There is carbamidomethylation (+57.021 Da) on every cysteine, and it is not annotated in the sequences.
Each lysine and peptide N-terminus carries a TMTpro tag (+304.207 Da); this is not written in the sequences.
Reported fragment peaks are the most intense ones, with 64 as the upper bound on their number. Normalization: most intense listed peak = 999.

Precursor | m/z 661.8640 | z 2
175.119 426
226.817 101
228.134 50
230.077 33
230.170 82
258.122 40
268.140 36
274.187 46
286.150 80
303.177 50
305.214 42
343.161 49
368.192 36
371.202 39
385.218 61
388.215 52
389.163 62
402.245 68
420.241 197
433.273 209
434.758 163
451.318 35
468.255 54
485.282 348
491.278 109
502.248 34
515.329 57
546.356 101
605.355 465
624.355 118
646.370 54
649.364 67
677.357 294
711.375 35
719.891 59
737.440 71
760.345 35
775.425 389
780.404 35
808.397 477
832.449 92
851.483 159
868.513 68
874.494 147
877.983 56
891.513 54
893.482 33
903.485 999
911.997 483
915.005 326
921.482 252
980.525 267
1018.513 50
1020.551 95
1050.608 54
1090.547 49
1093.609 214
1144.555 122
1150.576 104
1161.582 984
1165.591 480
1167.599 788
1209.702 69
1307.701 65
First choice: DAWMIVQR
Conf.: 0.99
Lower-ranked matches: none in contention
Calculated mass: 1321.7137 Da
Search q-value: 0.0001
Precursor neutral mass: 1321.713 Da
Order not shown by the fragments: none
Matched peaks: 175.119 -> y(1), 303.177 -> y(2), 402.245 -> y(3), 515.329 -> y(4), 646.370 -> y(5), 832.449 -> y(6), 903.485 -> y(7), 420.241 -> b(1), 491.278 -> b(2), 677.357 -> b(3), 808.397 -> b(4), 921.482 -> b(5), 1020.551 -> b(6), 286.150 -> y(2)-NH3, 385.218 -> y(3)-NH3, 649.364 -> a(3), 780.404 -> a(4), 893.482 -> a(5), 389.163 -> int. AWM, 502.248 -> int. AWMI, 305.214 -> whole tag
Probable second peptide in the scan: QINDVIENIRPNVR (3+, m/z 662.05): 274.187 -> y(2), 485.282 -> y(4), 546.356 -> b(2), 775.425 -> b(4), 868.513 -> y(7), 874.494 -> b(5), 1209.702 -> y(10)

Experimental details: Digestion of the proteins employed trypsin. Mass spectrometer: Orbitrap Fusion Lumos.